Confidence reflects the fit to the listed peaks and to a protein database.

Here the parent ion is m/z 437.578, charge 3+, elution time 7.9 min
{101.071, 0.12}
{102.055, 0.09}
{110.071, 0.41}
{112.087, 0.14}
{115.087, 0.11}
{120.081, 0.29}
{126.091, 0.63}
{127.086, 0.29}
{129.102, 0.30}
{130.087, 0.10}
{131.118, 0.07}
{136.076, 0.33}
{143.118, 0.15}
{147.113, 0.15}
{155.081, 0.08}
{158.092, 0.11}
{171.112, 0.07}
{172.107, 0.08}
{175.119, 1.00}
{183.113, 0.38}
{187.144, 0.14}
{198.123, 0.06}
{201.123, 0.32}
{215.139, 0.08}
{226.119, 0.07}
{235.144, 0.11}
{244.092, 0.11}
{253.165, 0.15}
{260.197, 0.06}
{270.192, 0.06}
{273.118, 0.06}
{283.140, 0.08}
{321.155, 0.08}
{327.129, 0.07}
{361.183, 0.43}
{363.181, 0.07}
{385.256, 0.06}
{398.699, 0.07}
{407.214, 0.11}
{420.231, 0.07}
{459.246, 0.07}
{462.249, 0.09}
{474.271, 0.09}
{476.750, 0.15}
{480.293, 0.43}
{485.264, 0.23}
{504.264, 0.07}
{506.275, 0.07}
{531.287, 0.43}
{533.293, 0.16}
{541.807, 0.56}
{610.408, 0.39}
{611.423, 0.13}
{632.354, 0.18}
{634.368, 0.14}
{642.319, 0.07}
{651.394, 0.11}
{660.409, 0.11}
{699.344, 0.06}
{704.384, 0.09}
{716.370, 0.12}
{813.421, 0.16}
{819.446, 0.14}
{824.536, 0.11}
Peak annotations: nothing assigned
Candidate: unknown
Neutral mass: 1309.712 Da

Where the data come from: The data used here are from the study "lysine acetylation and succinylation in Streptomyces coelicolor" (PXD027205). Biological source: Streptomyces coelicolor. Enzymatic digestion was performed using trypsin. Setup: Q Exactive HF-X, HCD.